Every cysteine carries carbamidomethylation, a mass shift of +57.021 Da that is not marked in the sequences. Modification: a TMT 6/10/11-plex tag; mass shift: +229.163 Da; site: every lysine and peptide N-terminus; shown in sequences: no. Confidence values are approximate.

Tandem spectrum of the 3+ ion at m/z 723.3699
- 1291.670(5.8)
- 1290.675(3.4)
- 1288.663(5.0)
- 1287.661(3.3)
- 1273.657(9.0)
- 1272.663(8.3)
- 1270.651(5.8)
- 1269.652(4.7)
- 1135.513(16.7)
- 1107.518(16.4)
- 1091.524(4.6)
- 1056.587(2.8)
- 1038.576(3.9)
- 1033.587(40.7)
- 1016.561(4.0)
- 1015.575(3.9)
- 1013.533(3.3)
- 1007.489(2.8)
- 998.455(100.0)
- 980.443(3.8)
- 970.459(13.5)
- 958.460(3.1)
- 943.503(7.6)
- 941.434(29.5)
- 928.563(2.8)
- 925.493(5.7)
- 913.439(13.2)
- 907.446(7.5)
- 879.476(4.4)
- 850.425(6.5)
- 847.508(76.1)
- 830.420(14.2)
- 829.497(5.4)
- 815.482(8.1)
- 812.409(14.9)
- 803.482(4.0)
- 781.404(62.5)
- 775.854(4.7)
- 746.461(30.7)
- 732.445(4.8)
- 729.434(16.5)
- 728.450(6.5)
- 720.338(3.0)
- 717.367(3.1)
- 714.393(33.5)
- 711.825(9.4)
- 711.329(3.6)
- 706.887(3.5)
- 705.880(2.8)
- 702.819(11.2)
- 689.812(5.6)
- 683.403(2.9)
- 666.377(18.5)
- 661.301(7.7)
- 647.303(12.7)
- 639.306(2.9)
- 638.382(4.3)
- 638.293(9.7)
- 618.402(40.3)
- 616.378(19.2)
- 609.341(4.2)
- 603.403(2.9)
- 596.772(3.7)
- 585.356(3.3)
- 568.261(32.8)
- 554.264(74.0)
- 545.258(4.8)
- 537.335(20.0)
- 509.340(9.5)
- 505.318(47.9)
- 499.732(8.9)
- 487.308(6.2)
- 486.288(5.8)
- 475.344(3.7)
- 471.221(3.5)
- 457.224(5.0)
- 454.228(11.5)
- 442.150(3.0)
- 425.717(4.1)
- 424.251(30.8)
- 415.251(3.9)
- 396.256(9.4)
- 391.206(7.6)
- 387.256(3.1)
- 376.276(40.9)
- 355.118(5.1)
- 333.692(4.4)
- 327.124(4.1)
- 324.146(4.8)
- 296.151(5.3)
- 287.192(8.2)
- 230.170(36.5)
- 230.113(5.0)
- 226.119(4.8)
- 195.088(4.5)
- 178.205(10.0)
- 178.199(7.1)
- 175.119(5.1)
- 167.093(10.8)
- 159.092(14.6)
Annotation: 376.28 -> y1, 505.32 -> y2, 618.40 -> y3, 746.46 -> y4, 847.51 -> y5, 1033.59 -> y6, 287.19 -> b1, 424.25 -> b2, 537.34 -> b3, 666.38 -> b4, 333.69 -> b4^2+, 781.40 -> b5, 391.21 -> b5^2+, 941.43 -> b6, 471.22 -> b6^2+, 998.46 -> b7, 499.73 -> b7^2+, 1135.51 -> b8, 568.26 -> b8^2+, 661.30 -> b9^2+, 711.83 -> b10^2+, 775.85 -> b11^2+, 487.31 -> y2-18, 728.45 -> y4-18, 729.43 -> y4-17, 829.50 -> y5-18, 415.25 -> y5-18^2+, 1015.58 -> y6-18, 1016.56 -> y6-17, 980.44 -> b7-18, 702.82 -> b10-18^2+, 396.26 -> a2, 509.34 -> a3, 638.38 -> a4, 913.44 -> a6, 970.46 -> a7, 1107.52 -> a8, 717.37 -> precursor-18^3+, 167.09 -> int GH-28, 195.09 -> int GH, 230.11 -> int TQ, 296.15 -> int HW-28, 324.15 -> int HW, 355.12 -> int CGH, 159.09 -> immonium W, 230.17 -> tag ion
Top candidate: GHIEDCGHWTQIEK
Chance of being right: 0.99
Modifications: only the fixed ones
Precursor mass error: -0.3 ppm
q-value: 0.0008
Protein match: Bifunctional epoxide hydrolase 2 (Ephx2, P34914)
Residues: 516-529
Species: Mus musculus
Precursor neutral mass: 2167.088 Da

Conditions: The origin of the sample is Mus musculus. Sample conditions: run type: fraction series; material: liver; genotype: Hlcs floxed; time: 24 h fasted; tmt mix: eGFP-injected control and iCre-injected Hlcs liver knockout; fraction: 14. Digestion of the proteins employed trypsin. How were the spectra acquired? On Orbitrap Fusion Lumos, using HCD.